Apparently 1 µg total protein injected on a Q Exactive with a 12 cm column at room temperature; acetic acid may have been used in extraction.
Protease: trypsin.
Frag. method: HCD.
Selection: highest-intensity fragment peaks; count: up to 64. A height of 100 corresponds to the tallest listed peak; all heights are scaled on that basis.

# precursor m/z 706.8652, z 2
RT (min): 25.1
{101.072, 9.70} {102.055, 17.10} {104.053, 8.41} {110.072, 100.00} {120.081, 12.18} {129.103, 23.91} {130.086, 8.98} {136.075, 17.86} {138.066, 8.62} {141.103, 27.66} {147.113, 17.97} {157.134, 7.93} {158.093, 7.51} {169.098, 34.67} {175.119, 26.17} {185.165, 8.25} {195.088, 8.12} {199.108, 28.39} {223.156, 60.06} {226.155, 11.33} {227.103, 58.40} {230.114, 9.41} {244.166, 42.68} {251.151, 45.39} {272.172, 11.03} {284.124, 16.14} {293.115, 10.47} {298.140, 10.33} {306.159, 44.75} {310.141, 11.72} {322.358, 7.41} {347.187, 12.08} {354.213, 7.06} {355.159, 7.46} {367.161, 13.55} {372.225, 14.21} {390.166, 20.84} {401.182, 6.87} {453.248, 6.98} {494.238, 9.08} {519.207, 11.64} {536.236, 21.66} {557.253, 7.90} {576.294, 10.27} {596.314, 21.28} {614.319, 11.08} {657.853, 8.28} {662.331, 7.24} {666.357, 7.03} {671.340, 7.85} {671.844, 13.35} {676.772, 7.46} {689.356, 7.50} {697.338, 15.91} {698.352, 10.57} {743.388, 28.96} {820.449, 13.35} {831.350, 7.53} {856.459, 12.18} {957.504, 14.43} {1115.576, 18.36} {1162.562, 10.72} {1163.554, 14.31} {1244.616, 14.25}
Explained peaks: 147.11 (y1 +K), 244.17 (y2 +P), 596.31 (y6), 743.39 (y7 +F), 856.46 (y8 +L), 957.50 (y9 +T), 1115.58 (y11 +GT), 1244.62 (y12 +E), 671.34 (y13^2+ +P), 169.10 (b2 +AP), 298.14 (b3 +E), 355.16 (b4 +G), 557.25 (b6 +TT), 129.10 (y1-H2O), 130.09 (y1-NH3), 226.16 (y2-H2O), 662.33 (y13-H2O^2+), 141.10 (a2), 698.35 (precursor-NH3^2+), 284.12 (int(PEG)), 102.06 (imm(E)), 110.07 (imm(H)), 120.08 (imm(F))
Plausible peptides:
#1 APEGTTLFGASHPK [99%]
Mods: none
Error: +4.4 ppm
Intensity explained: 43%
Backbone bonds with an ion: 10 of 13
Measured neutral mass: 1411.716 Da
Order not shown by the fragments: G9-H12